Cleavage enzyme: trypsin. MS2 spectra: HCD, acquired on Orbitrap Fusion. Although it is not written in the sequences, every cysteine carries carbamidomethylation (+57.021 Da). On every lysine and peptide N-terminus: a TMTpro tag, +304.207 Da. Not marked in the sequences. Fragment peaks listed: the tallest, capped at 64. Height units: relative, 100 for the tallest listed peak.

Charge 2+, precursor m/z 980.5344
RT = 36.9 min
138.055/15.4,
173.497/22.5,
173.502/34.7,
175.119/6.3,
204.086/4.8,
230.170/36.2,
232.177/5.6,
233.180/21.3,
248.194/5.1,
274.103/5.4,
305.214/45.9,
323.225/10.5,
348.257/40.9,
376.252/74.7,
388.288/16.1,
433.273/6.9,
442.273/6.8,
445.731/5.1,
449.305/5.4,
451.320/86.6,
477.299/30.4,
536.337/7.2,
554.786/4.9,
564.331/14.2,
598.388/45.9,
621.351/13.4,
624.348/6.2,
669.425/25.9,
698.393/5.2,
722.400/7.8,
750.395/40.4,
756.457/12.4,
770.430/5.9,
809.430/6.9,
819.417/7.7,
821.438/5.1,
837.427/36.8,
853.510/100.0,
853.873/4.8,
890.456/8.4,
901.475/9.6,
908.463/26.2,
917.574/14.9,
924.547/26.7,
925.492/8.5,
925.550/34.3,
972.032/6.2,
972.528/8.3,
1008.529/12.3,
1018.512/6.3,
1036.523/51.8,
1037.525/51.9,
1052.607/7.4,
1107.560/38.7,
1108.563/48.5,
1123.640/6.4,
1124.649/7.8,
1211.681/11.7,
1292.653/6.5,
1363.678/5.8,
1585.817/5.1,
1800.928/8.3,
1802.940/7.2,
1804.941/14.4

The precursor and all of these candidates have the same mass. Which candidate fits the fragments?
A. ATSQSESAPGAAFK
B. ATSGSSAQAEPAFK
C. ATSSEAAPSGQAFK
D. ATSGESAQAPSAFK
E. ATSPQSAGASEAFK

Answer D: ATSGESAQAPSAFK. The number of matched b and y ions is 8 for A, 7 for B, 6 for C, 17 for D and 6 for E.

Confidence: 99%
Marked peaks:
274.103,internal-SGE
305.214,whole tag
348.257,a1
376.252,b1
449.305,a2
451.320,y1
477.299,b2
536.337,a3
564.331,b3
598.388,y2
621.351,b4
669.425,y3
722.400,a5
750.395,b5
756.457,y4
809.430,a6
819.417,b6-H2O
837.427,b6
853.510,y5
890.456,b7-H2O
908.463,b7
924.547,y6
1008.529,a8
1018.512,b8-H2O
1036.523,b8
1037.525,b8+i
1052.607,y7
1107.560,b9
1108.563,b9+i
1123.640,y8
1124.649,y8+i